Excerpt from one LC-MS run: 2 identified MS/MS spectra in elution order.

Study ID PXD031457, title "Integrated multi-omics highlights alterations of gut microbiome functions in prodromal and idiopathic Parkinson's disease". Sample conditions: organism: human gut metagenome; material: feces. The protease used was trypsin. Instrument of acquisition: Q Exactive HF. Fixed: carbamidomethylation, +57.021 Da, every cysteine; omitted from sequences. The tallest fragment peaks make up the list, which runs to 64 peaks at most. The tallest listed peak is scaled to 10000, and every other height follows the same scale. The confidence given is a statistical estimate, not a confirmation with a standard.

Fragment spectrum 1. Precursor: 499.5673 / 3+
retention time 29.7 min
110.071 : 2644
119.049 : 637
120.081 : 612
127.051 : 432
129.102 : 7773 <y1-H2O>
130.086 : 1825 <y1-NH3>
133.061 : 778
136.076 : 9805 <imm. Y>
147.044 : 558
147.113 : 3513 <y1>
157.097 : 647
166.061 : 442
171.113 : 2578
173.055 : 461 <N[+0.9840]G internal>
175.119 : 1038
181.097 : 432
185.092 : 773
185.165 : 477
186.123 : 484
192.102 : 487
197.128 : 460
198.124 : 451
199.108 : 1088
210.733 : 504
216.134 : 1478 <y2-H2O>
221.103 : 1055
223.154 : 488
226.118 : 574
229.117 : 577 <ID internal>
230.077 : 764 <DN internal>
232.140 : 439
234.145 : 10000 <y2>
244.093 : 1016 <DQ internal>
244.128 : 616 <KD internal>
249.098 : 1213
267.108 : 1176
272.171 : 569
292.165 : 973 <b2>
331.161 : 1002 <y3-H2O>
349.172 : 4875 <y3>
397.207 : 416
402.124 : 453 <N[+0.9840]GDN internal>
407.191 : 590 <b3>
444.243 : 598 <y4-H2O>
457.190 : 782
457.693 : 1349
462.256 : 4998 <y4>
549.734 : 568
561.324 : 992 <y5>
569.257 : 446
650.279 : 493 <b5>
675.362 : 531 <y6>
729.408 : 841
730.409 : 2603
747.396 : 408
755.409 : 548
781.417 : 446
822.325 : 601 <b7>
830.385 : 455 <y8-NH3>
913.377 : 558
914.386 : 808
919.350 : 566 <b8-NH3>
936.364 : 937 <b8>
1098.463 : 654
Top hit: YKDQN[+0.9840]GDNVIDSK
Reliability: high, 95%

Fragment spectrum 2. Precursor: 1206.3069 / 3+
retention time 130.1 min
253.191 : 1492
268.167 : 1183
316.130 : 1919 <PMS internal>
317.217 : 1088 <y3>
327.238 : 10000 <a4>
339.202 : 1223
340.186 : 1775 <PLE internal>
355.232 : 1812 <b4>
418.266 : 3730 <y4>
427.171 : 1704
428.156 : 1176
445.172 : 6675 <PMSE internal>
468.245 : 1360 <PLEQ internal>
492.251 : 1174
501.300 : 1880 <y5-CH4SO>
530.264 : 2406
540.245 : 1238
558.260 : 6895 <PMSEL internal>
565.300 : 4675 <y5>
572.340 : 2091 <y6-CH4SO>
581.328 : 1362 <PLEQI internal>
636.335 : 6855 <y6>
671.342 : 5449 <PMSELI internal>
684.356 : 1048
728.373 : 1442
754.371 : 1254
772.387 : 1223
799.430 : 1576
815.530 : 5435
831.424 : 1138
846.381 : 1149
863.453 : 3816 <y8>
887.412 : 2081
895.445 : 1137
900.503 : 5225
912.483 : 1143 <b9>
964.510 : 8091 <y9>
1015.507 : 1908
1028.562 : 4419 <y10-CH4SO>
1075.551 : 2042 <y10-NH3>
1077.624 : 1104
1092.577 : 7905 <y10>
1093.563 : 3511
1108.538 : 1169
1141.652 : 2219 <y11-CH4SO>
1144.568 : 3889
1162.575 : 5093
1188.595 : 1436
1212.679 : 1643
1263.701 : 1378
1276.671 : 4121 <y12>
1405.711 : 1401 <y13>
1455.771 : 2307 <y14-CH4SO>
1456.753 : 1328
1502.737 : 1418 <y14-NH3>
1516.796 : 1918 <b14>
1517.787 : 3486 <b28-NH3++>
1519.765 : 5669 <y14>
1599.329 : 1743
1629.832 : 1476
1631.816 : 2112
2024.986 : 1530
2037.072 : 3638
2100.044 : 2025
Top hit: AIGLPMSELITDKFPLEQINEALQTNLAM[+15.9949]TGLK selected as M+1
Reliability: high, 85%